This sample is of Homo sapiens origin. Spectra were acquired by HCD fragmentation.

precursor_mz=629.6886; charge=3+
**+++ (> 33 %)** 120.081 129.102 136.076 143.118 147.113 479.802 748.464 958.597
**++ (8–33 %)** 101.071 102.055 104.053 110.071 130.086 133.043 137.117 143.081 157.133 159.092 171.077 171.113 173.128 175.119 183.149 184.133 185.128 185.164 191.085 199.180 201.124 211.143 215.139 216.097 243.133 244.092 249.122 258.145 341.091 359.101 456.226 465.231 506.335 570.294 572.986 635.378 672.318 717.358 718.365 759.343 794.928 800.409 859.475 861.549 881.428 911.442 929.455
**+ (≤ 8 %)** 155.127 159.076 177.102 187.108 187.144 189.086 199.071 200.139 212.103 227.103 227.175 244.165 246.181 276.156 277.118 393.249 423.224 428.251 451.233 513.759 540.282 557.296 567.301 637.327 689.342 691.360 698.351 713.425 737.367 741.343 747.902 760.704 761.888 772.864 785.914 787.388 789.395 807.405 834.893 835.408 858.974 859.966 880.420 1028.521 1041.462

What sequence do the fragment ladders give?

A precursor at m/z 629.6886 with charge 3+ means a neutral mass of 1886.044 Da.

We read the y series from the C-terminus, starting from water plus a proton (19.018):
y1 147.113: +128.095 = K
y2 246.181: +99.068 = V
y3 393.249: +147.068 = F
y4 506.335: +113.086 = L/I
y5 635.378: +129.043 = E
y6 748.464: +113.086 = L/I
y7 861.549: +113.085 = L/I
y8 958.597: +97.048 = P
Subtracting the last y ion from MH+: 928.45 = a gap that this step does not resolve

From the N-terminus, the b series, with one proton (1.007) as its origin:
b2 171.113: +170.106 = maybe A + V, or G + L/I; order not shown
b4 428.251: +257.138 = maybe E + K, or R + T; order not shown
b5 557.296: +129.045 = E
b6 672.318: +115.022 = D
b7 800.409: +128.091 = K
b8 929.455: +129.046 = E

Partial sequence: {170.106}{257.138}EDKEPLLELFVK. Mass does not tell L from I, so L stands for either.

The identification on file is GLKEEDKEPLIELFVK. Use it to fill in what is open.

170.106 Da is GL, whose residues add up to 170.106.
257.138 Da is KE, whose residues add up to 257.138.
Total: 1886.040 Da calculated, 1886.044 Da from the precursor.

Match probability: 99%
Fragment annotation: 102.055 E immonium, 120.081 F immonium, 129.102 y1-H2O, 130.086 y1-NH3, 143.118 a2, 147.113 y1, 171.113 b2, 183.149 internal-PL-CO, 199.180 internal-LI-CO, 211.143 internal-PL, 215.139 internal-IE-CO, 227.103 internal-EP, 227.175 internal-LI, 243.133 internal-IE, 246.181 y2, 258.145 internal-KE, 393.249 y3, 428.251 b4, 456.226 b8-H2O 2+, 465.231 b8 2+, 479.802 y8 2+, 506.335 y4, 513.759 b9 2+, 557.296 b5, 570.294 b10 2+, 572.986 y14 3+, 635.378 y5, 672.318 b6, 691.360 b12 2+, 713.425 internal-PLIELF, 747.902 b13 2+, 748.464 y6, 785.914 y13-H2O 2+, 794.928 y13 2+, 800.409 b7, 858.974 y14 2+, 859.475 y14 2+ isotope, 861.549 y7, 911.442 b8-H2O, 929.455 b8, 958.597 y8